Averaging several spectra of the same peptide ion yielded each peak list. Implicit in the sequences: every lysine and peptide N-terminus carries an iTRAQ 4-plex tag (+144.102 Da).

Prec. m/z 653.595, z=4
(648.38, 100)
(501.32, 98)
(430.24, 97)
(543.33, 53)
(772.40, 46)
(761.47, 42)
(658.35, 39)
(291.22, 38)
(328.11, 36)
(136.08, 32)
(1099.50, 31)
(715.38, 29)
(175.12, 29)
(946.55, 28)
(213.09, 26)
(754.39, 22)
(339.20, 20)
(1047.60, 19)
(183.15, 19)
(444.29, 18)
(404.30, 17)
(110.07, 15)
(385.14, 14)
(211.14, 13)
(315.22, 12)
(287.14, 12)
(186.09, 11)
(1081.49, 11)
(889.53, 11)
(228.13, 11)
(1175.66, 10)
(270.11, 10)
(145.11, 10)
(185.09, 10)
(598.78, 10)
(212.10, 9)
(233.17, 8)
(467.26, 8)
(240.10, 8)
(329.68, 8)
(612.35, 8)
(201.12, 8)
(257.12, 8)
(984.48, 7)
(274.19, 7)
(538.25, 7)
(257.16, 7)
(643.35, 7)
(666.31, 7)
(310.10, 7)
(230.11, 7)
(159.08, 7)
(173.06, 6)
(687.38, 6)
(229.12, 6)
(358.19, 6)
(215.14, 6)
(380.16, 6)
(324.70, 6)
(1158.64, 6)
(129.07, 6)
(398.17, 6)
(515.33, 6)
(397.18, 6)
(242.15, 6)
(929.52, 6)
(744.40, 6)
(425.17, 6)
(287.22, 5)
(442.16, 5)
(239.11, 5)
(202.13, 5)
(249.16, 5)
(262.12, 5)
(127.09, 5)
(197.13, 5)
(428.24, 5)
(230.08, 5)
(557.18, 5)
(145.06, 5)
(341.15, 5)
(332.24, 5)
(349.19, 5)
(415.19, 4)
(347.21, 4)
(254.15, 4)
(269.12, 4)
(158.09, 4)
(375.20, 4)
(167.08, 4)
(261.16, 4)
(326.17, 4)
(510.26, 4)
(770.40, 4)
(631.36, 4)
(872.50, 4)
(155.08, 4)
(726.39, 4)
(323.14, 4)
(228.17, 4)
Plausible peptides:
1) GLDLNGGPDDPLQQTGQLFGGLVR 99%
PTMs: only the fixed ones | Bonds covered: 14 of 23 | Residues whose order the peaks leave open: N5-Q13, G21-L22
Interpreted peaks: 175.12 [y1]; 274.19 [y2]; 444.29 [y4]; 501.32 [y5]; 648.38 [y6]; 324.70 [y6(2+)]; 761.47 [y7]; 889.53 [y8]; 946.55 [y9]; 1047.60 [y10]; 1175.66 [y11]; 202.13 [b1]; 315.22 [b2]; 430.24 [b3]; 543.33 [b4]; 158.09 [y1-NH3]; 257.16 [y2-NH3]; 631.36 [y6-NH3]; 872.50 [y8-NH3]; 929.52 [y9-NH3]; 1158.64 [y11-NH3]; 643.35 [y12-H2O(2+)]; 754.39 [b7-NH3]; 1081.49 [b10-NH3]; 287.22 [a2]; 515.33 [a4]; 127.09 [internal GP-CO]; 155.08 [internal GP]; 159.08 [internal TG]; 183.15 [internal PL-CO]; 185.09 [internal PD-CO]; 186.09 [internal GQ]; 201.12 [internal LD-CO]; 211.14 [internal PL]; 212.10 [internal GGP]; 213.09 [internal PD]; 228.13 [internal LN]; 229.12 [internal LD]; 230.11 [internal QT]; 233.17 [internal LF-CO]; 242.15 [internal LQ]; 257.12 [internal QQ]; 261.16 [internal LF]; 262.12 [internal FGG]; 269.12 [internal QTG-H2O]; 270.11 [internal GPD]; 287.14 [internal QTG]; 326.17 [internal DPL]; 328.11 [internal PDD]; 339.20 [internal PLQ]; 375.20 [internal LFGG]; 385.14 [internal GPDD]; 415.19 [internal QQTG]; 425.17 [internal PDDP]; 467.26 [internal PLQQ]; 538.25 [internal PDDPL]; 666.31 [internal PDDPLQ]; 145.11 [whole tag]

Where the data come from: Species of origin: Plasmodium falciparum. Fragmentation | HCD.